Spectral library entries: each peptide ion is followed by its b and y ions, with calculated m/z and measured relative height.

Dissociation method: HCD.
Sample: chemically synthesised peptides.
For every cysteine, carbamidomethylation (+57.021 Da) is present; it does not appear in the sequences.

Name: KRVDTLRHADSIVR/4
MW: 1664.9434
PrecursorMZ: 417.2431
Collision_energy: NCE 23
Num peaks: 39
137.597 6 y(2)^2
175.119 87 y(1)
192.640 6 b(3)^2
194.139 38 y(3)^2
237.655 35 y(4)^2
250.153 149 b(4)^2
274.187 527 y(2)
285.203 6 b(2)
295.169 10 y(5)^2
300.677 18 b(5)^2
330.687 38 y(6)^2
336.202 66 b(8)^3
356.209 11 y(9)^3
359.881 89 b(9)^3
384.272 7 b(3)
387.271 174 y(3)
389.891 724 y(10)^3
398.223 999 b(10)^3
399.217 81 y(7)^2
427.234 210 b(11)^3
428.234 9 y(11)^3
435.269 65 b(7)^2
461.256 31 y(12)^3
464.928 19 b(12)^3
474.303 598 y(4)
477.267 84 y(8)^2
497.951 11 b(13)^3
499.299 192 b(4)
503.799 251 b(8)^2
513.290 87 y(13)^3
533.809 79 y(9)^2
539.317 33 b(9)^2
584.333 196 y(10)^2
589.330 160 y(5)
596.831 78 b(10)^2
640.347 119 b(11)^2
641.847 12 y(11)^2
660.367 24 y(6)
696.889 30 b(12)^2

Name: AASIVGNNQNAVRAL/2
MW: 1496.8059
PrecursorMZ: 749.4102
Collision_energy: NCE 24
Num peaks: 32
132.102 3 y(1)
143.081 34 b(2)
203.139 18 y(2)
230.114 172 b(3)
343.198 353 b(4)
359.240 472 y(3)
442.266 248 b(5)
458.309 171 y(4)
499.287 29 b(6)
500.270 7 y(9)^2
528.781 18 y(10)^2
529.346 106 y(5)
578.315 226 y(11)^2
613.330 29 b(7)
634.857 93 y(12)^2
643.389 126 y(6)
648.344 154 b(13)^2
678.373 125 y(13)^2
683.863 149 b(14)^2
713.892 13 y(14)^2
727.373 28 b(8)
771.447 92 y(7)
855.432 36 b(9)
885.490 129 y(8)
969.475 26 b(10)
999.533 155 y(9)
1040.512 66 b(11)
1056.554 999 y(10)
1139.580 88 b(12)
1155.623 481 y(11)
1268.707 27 y(12)
1355.739 21 y(13)

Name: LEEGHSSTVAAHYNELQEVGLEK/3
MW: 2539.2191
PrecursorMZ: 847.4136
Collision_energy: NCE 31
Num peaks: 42
147.113 509 y(1)
243.134 760 b(2)
276.155 566 y(2)
372.177 145 b(3)
389.239 156 y(3)
429.198 85 b(4)
446.261 999 y(4)
506.241 92 b(10)^2
545.329 613 y(5)
566.257 419 b(5)
610.289 776 b(12)^2
653.289 202 b(6)
674.372 287 y(6)
691.820 247 b(13)^2
729.865 488 y(12)^2
748.842 347 b(14)^2
765.383 175 y(13)^2
800.902 123 y(14)^2
802.430 363 y(7)
813.363 689 b(15)^2
850.436 94 y(15)^2
869.905 392 b(16)^2
915.515 446 y(8)
933.935 394 b(17)^2
940.437 235 b(9)
944.476 144 y(17)^2
987.992 565 y(18)^2
998.456 563 b(18)^2
1011.474 403 b(10)
1044.557 263 y(9)
1047.990 196 b(19)^2
1056.521 228 y(19)^2
1076.501 463 b(20)^2
1082.511 898 b(11)
1085.032 163 y(20)^2
1133.043 124 b(21)^2
1149.553 315 y(21)^2
1158.600 691 y(10)
1219.570 139 b(12)
1321.663 805 y(11)
1458.722 177 y(12)
1529.759 139 y(13)

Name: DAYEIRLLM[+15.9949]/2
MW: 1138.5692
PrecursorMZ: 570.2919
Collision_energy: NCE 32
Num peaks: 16
166.053 731 y(1)
187.071 236 b(2)
279.137 124 y(2)
350.135 186 b(3)
374.685 27 b(6)^2
392.221 19 y(3)
477.260 57 y(7)^2
479.177 86 b(4)
548.323 411 y(4)
592.261 14 b(5)
661.407 849 y(5)
748.362 205 b(6)
790.449 999 y(6)
861.446 182 b(7)
953.512 459 y(7)
974.531 272 b(8)

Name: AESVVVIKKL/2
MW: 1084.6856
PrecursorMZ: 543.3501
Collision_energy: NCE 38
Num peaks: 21
132.102 40 y(1)
201.087 999 b(2)
260.197 616 y(2)
288.119 513 b(3)
300.726 20 y(5)^2
350.260 80 y(6)^2
387.187 106 b(4)
388.292 623 y(3)
399.794 19 y(7)^2
443.310 44 y(8)^2
486.256 69 b(5)
501.376 293 y(4)
507.832 10 y(9)^2
585.324 16 b(6)
600.444 293 y(5)
698.408 4 b(7)
699.513 291 y(6)
798.581 44 y(7)
885.613 116 y(8)
954.598 3 b(9)
1014.656 7 y(9)

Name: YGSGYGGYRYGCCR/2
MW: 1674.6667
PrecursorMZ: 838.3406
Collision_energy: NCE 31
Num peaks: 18
175.119 960 y(1)
221.092 641 b(2)
308.124 240 b(3)
335.150 290 y(2)
365.146 379 b(4)
495.180 101 y(3)
517.718 108 y(7)^2
528.209 102 b(5)
546.229 129 y(8)^2
552.202 631 y(4)
574.740 112 y(9)^2
656.271 222 y(10)^2
684.782 250 y(11)^2
715.265 999 y(5)
728.298 291 y(12)^2
961.416 366 b(9)
1124.480 137 b(10)
1501.562 128 b(13)

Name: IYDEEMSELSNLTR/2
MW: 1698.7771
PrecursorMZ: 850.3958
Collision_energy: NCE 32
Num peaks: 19
175.119 142 y(1)
276.167 130 y(2)
277.155 210 b(2)
389.251 68 y(3)
392.182 250 b(3)
503.294 131 y(4)
521.224 70 b(4)
590.326 469 y(5)
650.267 60 b(5)
703.410 425 y(6)
832.452 340 y(7)
919.484 999 y(8)
997.382 26 b(8)
1050.525 862 y(9)
1179.567 424 y(10)
1308.610 301 y(11)
1423.637 757 y(12)
1424.625 338 b(12)
1586.700 123 y(13)

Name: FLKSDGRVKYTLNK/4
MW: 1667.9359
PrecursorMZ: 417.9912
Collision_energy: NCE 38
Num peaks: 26
131.081 8 y(2)^2
147.113 596 y(1)
187.624 8 y(3)^2
261.156 999 y(2)
261.160 999 b(2)
319.679 11 y(5)^2
344.538 7 b(9)^3
360.217 44 y(9)^3
374.240 241 y(3)
402.722 36 b(7)^2
427.570 11 y(11)^3
452.256 9 b(8)^2
470.268 19 y(12)^3
470.270 19 b(12)^3
475.287 204 y(4)
476.287 70 b(4)
539.822 143 y(9)^2
591.314 42 b(5)
597.336 47 y(10)^2
597.835 25 b(10)^2
638.351 59 y(5)
640.852 246 y(11)^2
648.359 13 b(11)^2
704.899 50 y(12)^2
704.901 50 b(12)^2
766.446 12 y(6)

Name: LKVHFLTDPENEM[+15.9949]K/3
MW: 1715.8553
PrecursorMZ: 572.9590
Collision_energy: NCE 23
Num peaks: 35
147.113 23 y(1)
239.660 5 b(4)^2
242.186 47 b(2)
269.121 4 y(4)^2
294.148 62 y(2)
313.195 36 b(5)^2
341.255 13 b(3)
369.737 280 b(6)^2
382.168 971 y(6)^2
420.261 187 b(7)^2
423.191 15 y(3)
439.682 125 y(7)^2
477.774 999 b(8)^2
490.205 37 y(8)^2
526.300 44 b(9)^2
537.234 106 y(4)
546.747 31 y(9)^2
590.822 79 b(10)^2
620.282 35 y(10)^2
625.382 65 b(5)
647.843 14 b(11)^2
666.276 47 y(5)
688.811 24 y(11)^2
712.364 39 b(12)^2
738.345 99 y(12)^2
738.466 37 b(6)
763.329 428 y(6)
785.882 19 b(13)^2
802.393 46 y(13)^2
839.514 37 b(7)
878.356 75 y(7)
954.541 174 b(8)
979.404 85 y(8)
1092.488 12 y(9)
1239.556 7 y(10)